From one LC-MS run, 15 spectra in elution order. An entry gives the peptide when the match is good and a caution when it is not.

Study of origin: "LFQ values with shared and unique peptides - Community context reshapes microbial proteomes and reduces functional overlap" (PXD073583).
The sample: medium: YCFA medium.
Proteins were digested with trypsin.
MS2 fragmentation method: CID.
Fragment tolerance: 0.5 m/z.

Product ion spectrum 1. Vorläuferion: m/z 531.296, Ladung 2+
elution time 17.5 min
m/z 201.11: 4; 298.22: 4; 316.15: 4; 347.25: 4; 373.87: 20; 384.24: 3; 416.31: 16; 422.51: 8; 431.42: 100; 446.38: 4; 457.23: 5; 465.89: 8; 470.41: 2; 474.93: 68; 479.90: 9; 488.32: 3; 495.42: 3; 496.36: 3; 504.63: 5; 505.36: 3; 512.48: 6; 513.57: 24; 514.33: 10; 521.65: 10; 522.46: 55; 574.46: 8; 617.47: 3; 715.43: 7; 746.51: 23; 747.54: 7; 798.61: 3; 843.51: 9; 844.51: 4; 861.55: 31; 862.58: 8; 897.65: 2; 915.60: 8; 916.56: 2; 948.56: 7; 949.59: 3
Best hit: LSN(deam)GDKVTVK [0.99]
Modifications: deamidation on N3
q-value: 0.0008
Ions assigned: y3 347.25, y4 446.38, y5 574.46, y7 746.51, y7(2+) 373.87, y8 861.55, y8(2+) 431.42, y9 948.56, y9(2+) 474.93, b2 201.11, b3 316.15, b5 488.32, b7 715.43, b9 915.60, y8-18 843.51, y8-18(2+) 422.51, b3-18 298.22, b9-18 897.65, parent-18(2+) 522.46, y7 13C 747.54, y8 13C 862.58, b9 13C 916.56, y9 13C 949.59

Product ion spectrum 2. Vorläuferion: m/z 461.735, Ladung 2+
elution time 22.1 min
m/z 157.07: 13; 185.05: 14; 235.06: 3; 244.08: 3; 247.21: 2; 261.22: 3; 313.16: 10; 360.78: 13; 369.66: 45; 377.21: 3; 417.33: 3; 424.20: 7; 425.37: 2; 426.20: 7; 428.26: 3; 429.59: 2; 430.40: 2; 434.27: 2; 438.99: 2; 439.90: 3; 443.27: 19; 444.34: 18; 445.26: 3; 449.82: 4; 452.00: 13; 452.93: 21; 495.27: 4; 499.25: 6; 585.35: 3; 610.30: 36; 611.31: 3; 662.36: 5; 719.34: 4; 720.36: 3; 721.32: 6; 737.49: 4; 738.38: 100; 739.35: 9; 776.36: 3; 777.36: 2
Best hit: AIQN(deam)AYNK [0.99]
Modifications: deamidation on N4
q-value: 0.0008
Ions assigned: y2 261.22, y3 424.20, y4 495.27, y5 610.30, y6 738.38, y6(2+) 369.66, y7(2+) 426.20, b2 185.05, b3 313.16, b4 428.26, b5 499.25, b6 662.36, b7 776.36, y2-17 244.08, y6-17 721.32, a2 157.07, parent-18(2+) 452.93, y3 13C 425.37, y5 13C 611.31, y6 13C 739.35

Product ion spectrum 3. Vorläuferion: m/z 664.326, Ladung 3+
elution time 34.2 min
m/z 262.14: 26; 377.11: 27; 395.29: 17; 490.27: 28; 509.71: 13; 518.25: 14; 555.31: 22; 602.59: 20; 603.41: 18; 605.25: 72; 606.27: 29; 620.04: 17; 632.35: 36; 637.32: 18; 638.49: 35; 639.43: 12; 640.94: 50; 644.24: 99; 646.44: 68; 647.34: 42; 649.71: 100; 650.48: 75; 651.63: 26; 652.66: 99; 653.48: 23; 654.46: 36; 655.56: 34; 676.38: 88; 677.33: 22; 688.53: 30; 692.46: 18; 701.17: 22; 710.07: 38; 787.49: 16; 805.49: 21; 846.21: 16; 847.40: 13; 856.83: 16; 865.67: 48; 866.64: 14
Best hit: EKTTIVDGEGNK(carb)ADIDSR [0.90]
Modifications: carbamylation on K12
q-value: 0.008
Ions assigned: y2 262.14, y3 377.11, y4 490.27, y5 605.25, y6 676.38, y7 847.40, y9(2+) 509.71, y13(2+) 710.07, b7 787.49, b16(2+) 865.67, b5-18 555.31, y5 13C 606.27, y6 13C 677.33

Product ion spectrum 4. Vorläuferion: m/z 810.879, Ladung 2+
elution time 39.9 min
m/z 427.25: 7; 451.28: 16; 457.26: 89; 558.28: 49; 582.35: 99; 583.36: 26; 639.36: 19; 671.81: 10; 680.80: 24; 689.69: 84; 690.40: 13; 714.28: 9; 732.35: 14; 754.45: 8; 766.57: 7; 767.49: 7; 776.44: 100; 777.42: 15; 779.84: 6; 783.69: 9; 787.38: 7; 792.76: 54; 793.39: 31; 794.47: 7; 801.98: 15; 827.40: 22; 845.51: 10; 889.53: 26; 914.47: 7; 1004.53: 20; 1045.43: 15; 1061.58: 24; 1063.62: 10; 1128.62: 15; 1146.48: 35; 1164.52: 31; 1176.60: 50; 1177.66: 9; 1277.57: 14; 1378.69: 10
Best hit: IETTN(deam)GDISMTPGQR [0.99]
Modifications: deamidation on N5
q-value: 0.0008
Ions assigned: y4 457.26, y5 558.28, y7 776.44, y8 889.53, y9 1004.53, y10 1061.58, y11 1176.60, y12 1277.57, y12(2+) 639.36, y13 1378.69, y13(2+) 689.69, y14(2+) 754.45, b7 732.35, b8 845.51, b10 1063.62, b11 1164.52, b4-18 427.25, b7-18 714.28, b8-18 827.40, b9-18 914.47, b10-18 1045.43, b11-18 1146.48, parent-18(2+) 801.98, y7 13C 777.42, y11 13C 1177.66

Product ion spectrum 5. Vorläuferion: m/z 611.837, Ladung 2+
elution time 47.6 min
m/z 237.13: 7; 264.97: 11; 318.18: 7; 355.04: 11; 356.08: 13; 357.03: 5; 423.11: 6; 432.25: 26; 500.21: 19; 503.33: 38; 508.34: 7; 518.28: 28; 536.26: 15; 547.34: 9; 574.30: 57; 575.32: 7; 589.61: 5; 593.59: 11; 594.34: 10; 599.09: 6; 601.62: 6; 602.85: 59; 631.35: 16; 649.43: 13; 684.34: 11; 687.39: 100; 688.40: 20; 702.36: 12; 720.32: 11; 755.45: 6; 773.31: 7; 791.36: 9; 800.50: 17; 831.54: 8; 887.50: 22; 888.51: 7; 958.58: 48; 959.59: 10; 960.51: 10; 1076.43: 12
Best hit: YTASILAAN(deam)GIK [0.90]
Modifications: deamidation on N9
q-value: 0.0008
Ions assigned: y4 432.25, y5 503.33, y6 574.30, y7 687.39, y8 800.50, y9 887.50, y10 958.58, b2 264.97, b4 423.11, b5 536.26, b6 649.43, b7 720.32, b8 791.36, b11 1076.43, b3-18 318.18, b5-18 518.28, b6-18 631.35, b7-18 702.36, b8-18 773.31, a2 237.13, a5 508.34, parent-18(2+) 602.85, y6 13C 575.32, y7 13C 688.40, y10 13C 959.59

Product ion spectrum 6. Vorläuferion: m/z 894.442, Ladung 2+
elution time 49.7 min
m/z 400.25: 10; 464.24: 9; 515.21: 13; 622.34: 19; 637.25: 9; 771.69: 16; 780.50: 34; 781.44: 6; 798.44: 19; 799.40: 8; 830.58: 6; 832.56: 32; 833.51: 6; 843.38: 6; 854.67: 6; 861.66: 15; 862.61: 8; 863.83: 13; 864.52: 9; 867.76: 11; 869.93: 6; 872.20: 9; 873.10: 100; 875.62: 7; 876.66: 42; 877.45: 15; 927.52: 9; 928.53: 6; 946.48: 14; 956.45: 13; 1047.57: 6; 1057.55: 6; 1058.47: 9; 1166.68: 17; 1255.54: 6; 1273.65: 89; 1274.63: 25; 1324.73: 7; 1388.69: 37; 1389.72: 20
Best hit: DIK(carb)DPETNPIGTGPYK [0.90]
Modifications: carbamylation on K3
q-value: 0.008
Ions assigned: y4 464.24, y6 622.34, y8 832.56, y9 946.48, y10 1047.57, y12 1273.65, y12(2+) 637.25, y13 1388.69, y14(2+) 780.50, b3 400.25, b4 515.21, b8 956.45, b10 1166.68, b12 1324.73, y12-18 1255.54, y8 13C 833.51, y12 13C 1274.63, y13 13C 1389.72

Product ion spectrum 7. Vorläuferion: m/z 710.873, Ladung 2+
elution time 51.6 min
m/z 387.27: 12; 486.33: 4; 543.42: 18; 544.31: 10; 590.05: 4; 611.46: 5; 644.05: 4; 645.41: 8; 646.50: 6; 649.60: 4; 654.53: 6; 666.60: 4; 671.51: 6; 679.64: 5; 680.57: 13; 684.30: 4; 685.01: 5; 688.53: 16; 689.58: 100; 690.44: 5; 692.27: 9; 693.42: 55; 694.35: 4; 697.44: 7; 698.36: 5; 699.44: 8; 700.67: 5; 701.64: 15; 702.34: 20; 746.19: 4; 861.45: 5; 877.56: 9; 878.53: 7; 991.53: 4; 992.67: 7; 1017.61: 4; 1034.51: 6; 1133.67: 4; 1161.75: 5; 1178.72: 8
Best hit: LEDADK(carb)YGVVLR [0.90]
Modifications: carbamylation on K6
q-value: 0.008
Ions assigned: y3 387.27, y4 486.33, y5 543.42, y7 877.56, y8 992.67, y10 1178.72, y10(2+) 590.05, y11(2+) 654.53, b5 544.31, b9 1034.51, b10 1133.67, y6-18 688.53, y10-17 1161.75, b6-18 697.44, b7-17 861.45, b9-17 1017.61, parent-18(2+) 701.64

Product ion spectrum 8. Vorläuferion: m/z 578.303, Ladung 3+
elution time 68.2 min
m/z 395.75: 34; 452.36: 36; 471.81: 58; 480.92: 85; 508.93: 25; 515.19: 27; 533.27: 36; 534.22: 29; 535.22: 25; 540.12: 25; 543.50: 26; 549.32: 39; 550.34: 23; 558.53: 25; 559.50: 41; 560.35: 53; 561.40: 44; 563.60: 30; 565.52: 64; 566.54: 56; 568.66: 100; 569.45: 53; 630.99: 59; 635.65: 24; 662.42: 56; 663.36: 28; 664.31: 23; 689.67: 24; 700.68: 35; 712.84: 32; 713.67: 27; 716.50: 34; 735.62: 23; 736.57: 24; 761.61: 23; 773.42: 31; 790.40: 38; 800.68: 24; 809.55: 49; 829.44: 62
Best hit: LWSSELLLQEDGSVR at M+1 [0.99]
Modifications: none
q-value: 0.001
Ions assigned: y5 533.27, y6 662.42, y7 790.40, y7(2+) 395.75, y8(2+) 452.36, y9(2+) 508.93, y10(2+) 565.52, b7 829.44, b8(2+) 471.81, y6 13C 663.36

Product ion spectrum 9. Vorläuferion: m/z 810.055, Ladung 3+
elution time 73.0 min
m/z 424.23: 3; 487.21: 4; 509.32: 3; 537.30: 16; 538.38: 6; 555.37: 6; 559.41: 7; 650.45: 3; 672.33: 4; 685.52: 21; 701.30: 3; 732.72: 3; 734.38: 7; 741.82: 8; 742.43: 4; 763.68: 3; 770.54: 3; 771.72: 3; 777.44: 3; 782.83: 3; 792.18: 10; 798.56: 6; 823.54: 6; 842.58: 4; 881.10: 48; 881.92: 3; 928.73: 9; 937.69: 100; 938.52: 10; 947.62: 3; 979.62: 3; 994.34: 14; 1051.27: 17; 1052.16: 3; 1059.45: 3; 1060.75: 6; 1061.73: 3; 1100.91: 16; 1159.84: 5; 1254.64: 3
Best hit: EVVNIIDYLN(deam)GSEDIEHPENK [0.90]
Modifications: deamidation on N10
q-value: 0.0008
Ions assigned: y4 487.21, y11 1254.64, y12(2+) 685.52, y13(2+) 741.82, y14(2+) 823.54, y15(2+) 881.10, y16(2+) 937.69, y17(2+) 994.34, y18(2+) 1051.27, y19(2+) 1100.91, b5 555.37, b9 1059.45, b4-18 424.23, b5-18 537.30, b6-18 650.45, y16-18(2+) or b8-18 928.73

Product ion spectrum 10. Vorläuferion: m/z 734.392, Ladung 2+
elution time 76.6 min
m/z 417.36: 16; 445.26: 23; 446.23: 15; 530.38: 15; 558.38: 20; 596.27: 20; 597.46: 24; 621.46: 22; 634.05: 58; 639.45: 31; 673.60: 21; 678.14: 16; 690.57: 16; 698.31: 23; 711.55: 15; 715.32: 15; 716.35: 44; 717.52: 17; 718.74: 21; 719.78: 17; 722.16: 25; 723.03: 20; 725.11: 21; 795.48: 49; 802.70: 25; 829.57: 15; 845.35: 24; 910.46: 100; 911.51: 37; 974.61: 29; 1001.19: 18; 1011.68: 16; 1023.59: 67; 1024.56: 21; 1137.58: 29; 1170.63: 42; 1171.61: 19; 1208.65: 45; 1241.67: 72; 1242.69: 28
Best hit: ILAFLN(deam)GVDDVYK [0.99]
Modifications: deamidation on N6
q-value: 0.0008
Ions assigned: y5 639.45, y7 795.48, y8 910.46, y9 1023.59, y10 1170.63, y11 1241.67, y12(2+) 678.14, b4 445.26, b5 558.38, b8 829.57, a4 417.36, a5 530.38, y8 13C 911.51, y9 13C 1024.56, y10 13C 1171.61, y11 13C 1242.69

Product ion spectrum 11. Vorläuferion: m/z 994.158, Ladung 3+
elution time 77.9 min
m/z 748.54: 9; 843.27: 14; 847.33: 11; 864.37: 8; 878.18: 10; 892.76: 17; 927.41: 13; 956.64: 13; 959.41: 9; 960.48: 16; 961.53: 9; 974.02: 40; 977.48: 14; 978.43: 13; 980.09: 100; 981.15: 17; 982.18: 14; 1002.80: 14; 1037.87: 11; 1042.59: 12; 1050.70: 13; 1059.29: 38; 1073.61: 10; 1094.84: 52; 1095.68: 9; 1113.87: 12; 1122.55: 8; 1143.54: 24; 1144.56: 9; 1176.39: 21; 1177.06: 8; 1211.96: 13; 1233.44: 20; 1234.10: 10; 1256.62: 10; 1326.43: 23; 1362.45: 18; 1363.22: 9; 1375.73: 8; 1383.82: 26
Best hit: LTDGENYAIGYVK(carb)QEITDSIDASHAVK [0.85]
Modifications: carbamylation on K13
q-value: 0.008
Ions assigned: y9 927.41, y10 1042.59, y11 1143.54, y12 1256.62, y15(2+) 843.27, y16(2+) 892.76, y17(2+) 974.02, y18(2+) 1002.80, y19(2+) 1059.29, y20(2+) 1094.84, y22(2+) 1233.44, y24(2+) 1326.43, y25(2+) 1383.82, y26(3+) 956.64, b8 864.37, b9 977.48, b8-17 847.33, b9-18 959.41, b9-17 960.48, y21(2+) or b21-18(2+) 1176.39, b9-17 13C 961.53, y11 13C 1144.56

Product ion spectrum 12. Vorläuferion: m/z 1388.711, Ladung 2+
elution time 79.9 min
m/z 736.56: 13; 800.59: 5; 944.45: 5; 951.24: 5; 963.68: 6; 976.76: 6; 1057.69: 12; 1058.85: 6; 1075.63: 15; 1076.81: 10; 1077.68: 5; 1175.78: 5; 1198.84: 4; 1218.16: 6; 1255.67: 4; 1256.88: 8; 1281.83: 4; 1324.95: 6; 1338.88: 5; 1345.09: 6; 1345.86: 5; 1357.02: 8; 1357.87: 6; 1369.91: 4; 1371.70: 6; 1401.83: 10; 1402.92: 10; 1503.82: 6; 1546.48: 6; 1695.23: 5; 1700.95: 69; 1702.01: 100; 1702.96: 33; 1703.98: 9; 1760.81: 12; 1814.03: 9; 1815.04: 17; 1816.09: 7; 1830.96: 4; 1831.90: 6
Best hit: VFEDAGITELPTTPEEFVADLQ(deam)LIK [0.40] / VFEDAGITELPTTPEEFVADLQLIK at M+1 [0.20]
The 1 Da shift has two readings: isotope or deamidation.
Ions assigned (best match): y12 1402.92, y13 1503.82, y15 1702.01, y16 1815.04, b10 1075.63, y17-18(2+) 963.68, b9-18 944.45, b10-18 1057.69, b12-18 1255.67, b10-18 13C 1058.85, b10 13C 1076.81, y15 13C 1702.96, y16 13C 1816.09

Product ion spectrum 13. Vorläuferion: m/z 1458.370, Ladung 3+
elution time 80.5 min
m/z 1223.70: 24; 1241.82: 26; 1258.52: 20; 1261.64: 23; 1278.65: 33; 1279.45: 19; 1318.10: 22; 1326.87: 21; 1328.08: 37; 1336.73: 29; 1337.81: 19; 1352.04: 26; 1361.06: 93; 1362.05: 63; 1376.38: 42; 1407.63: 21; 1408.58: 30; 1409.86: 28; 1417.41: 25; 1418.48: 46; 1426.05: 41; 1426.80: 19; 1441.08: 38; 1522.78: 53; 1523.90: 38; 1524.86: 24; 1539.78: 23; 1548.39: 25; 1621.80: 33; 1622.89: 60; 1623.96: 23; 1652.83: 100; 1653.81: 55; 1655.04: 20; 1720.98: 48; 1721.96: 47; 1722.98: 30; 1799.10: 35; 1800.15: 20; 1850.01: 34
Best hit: DKENNTGEYNIFNLPVLEEFDGIVVDANN(deam)ITDYEVLQK [0.40] / DKENNTGEYNIFNLPVLEEFDGIVVDANNITDYEVLQ(deam)K [0.10] / DKENNTGEYNIFNLPVLEEFDGIVVDAN(deam)NITDYEVLQK [0.10] / DKENNTGEYN(deam)IFNLPVLEEFDGIVVDANNITDYEVLQK [0.05]
The site of the modification is ambiguous.
Ions assigned (best match): y10 1223.70, y14 1622.89, y15 1721.96, y24(2+) 1361.06, y27(2+) 1548.39, b11 1278.65, b13 1539.78, b14 1652.83, b21(2+) 1241.82, b23(2+) 1326.87, b24(2+) 1376.38, b25(2+) 1426.05, b12-18 1407.63, b11 13C 1279.45, y14 13C 1623.96, b14 13C 1653.81, y15 13C 1722.98

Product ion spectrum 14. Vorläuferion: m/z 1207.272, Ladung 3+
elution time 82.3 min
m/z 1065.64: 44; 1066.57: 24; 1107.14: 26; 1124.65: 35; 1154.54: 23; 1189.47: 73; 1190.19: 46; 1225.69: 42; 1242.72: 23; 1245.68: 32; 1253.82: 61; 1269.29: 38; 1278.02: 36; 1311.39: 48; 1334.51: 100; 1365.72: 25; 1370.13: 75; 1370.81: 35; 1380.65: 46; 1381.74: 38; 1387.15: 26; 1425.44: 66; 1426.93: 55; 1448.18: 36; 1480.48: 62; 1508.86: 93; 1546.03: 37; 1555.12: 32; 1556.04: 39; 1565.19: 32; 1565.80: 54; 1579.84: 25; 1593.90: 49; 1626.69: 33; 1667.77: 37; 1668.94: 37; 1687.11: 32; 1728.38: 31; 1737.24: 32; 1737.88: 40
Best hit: DNDALLEDIN(deam)GALAELQADGTVDSIIANYIGDATK [0.55] / DN(deam)DALLEDINGALAELQADGTVDSIIANYIGDATK [0.05]
Ions assigned (best match): y10 1065.64, y13 1380.65, y25(2+) 1253.82, y26(2+) 1311.39, y28(2+) 1425.44, b12 1242.72, b14 1426.93, b29(2+) 1508.86, b31(2+) 1593.90, b33(2+) 1687.11, b11-17 1154.54, y10 13C 1066.57, y13 13C 1381.74

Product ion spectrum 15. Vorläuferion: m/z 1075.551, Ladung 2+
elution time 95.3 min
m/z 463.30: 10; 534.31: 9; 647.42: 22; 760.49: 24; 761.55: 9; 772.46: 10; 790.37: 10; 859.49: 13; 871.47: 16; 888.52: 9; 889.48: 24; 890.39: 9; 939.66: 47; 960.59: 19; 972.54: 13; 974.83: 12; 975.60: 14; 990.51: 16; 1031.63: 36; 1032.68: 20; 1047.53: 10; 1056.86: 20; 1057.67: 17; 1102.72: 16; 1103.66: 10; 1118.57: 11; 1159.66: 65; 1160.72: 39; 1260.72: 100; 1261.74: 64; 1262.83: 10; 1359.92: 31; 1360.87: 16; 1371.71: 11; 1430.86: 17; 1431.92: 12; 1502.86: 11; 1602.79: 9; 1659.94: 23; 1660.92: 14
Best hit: N(deam)GVFAGGDAVTGAATVILAMGAGK at M+1 [0.90]
Modifications: deamidation on N1
Ions assigned: y5 463.30, y6 534.31, y7 647.42, y8 760.49, y9 859.49, y10 960.59, y11 1031.63, y12 1102.72, y13 1159.66, y14 1260.72, y15 1359.92, y16 1430.86, y18 1602.79, y19 1659.94, y21(2+) 939.66, b9 790.37, b10 889.48, b11 990.51, b12 1047.53, b13 1118.57, b17 1502.86, b9-18 772.46, b10-18 871.47, b11-18 972.54, b16-18 1371.71, y8 13C 761.55, b10 13C 890.39, y11 13C 1032.68, y12 13C 1103.66, y13 13C 1160.72, y14 13C 1261.74, y15 13C 1360.87, y16 13C 1431.92, y19 13C 1660.92